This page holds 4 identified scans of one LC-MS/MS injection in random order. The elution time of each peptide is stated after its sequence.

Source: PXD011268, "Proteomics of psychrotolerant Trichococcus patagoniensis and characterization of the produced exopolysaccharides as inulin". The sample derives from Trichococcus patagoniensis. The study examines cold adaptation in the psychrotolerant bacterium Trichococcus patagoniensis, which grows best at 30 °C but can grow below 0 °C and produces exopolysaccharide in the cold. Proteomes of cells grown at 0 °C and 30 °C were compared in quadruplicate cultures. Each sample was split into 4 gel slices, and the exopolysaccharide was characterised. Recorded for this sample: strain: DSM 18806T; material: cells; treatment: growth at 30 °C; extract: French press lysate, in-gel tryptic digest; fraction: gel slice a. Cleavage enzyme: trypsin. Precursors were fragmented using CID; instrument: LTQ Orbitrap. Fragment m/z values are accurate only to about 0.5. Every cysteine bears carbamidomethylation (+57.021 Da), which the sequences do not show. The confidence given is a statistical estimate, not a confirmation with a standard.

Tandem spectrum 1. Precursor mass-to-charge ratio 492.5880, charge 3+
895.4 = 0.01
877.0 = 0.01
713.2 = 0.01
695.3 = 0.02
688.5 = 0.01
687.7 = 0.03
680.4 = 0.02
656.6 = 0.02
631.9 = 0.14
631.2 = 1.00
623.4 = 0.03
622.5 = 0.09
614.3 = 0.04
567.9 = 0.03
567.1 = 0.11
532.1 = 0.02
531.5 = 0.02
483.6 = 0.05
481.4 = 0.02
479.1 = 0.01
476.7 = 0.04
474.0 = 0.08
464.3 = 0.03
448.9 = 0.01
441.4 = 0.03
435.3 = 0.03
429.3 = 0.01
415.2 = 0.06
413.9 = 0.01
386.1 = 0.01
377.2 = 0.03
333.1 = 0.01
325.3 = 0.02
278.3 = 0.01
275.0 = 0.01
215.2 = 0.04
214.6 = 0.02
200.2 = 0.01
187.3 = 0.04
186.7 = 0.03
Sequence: TLQAYMMAHPGKK 0.99
Annotated peaks:
532.1: y9++
567.1: y10++
631.2: y11++
687.7: y12++
622.5: y11-H2O++
325.3: b3-H2O+
Recorded at 20.9 min

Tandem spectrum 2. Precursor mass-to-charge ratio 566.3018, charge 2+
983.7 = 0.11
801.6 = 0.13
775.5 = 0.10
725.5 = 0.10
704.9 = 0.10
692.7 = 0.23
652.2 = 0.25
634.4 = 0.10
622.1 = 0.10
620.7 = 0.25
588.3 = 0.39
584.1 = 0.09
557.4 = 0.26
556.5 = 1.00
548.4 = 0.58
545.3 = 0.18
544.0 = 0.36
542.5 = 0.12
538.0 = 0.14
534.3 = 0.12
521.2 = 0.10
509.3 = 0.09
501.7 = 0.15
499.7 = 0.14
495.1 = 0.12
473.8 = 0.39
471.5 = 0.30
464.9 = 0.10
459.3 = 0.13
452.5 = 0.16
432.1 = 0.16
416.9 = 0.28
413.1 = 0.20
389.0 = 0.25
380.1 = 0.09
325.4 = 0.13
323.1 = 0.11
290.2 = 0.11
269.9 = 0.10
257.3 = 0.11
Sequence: NAMNISGLGVR 0.98
Annotated peaks:
588.3: y6+
473.8: y9++
509.3: y10++
801.6: b8+
257.3: y2-NH3+
413.1: b4-H2O+
Recorded at 28.5 min

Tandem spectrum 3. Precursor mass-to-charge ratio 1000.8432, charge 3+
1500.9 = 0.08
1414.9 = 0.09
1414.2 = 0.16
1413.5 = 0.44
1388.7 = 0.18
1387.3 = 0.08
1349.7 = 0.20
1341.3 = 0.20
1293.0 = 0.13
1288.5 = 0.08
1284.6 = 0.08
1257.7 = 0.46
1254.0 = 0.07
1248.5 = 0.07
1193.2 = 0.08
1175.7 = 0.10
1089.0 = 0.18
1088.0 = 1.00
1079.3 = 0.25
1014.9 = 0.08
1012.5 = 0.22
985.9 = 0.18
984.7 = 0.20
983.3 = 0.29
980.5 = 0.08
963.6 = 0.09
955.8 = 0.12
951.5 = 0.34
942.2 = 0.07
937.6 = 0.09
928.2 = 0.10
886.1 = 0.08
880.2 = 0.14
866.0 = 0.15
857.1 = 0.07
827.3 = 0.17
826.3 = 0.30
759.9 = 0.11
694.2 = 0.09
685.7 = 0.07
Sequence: NINDYRDGQVLVLETGNSGEPLEALQR 0.99
Annotated peaks:
826.3: y7+
955.8: y8+
1012.5: y9+
1387.3: y25++
1175.7: b10+
1288.5: b11+
866.0: b15++
951.5: b17++
1088.0: b20++
1193.2: b22++
1257.7: b23++
1293.0: b24++
1349.7: b25++
1413.5: b26++
937.6: y8-H2O+
1079.3: b20-H2O++
1248.5: b23-H2O++
827.3: y7+ iso1
Recorded at 39.6 min

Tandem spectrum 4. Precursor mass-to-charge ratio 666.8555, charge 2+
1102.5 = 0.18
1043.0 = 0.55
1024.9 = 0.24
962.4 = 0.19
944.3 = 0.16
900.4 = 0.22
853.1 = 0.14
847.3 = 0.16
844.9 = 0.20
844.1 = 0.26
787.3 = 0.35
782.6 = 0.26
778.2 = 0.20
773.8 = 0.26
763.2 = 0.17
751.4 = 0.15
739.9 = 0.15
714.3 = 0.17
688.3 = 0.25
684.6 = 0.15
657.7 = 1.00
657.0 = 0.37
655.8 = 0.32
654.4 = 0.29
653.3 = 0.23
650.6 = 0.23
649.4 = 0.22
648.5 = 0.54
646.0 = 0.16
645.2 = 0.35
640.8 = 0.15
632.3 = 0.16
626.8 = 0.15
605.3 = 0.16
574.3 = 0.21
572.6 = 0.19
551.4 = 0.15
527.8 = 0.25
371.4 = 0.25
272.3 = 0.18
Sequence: TETTLVTESVPR 0.99
Annotated peaks:
688.3: y6+
787.3: y7+
900.4: y8+
1102.5: y10+
645.2: b6+
962.4: b9+
944.3: b9-H2O+
657.7: precursor-H2O++
Recorded at 23.6 min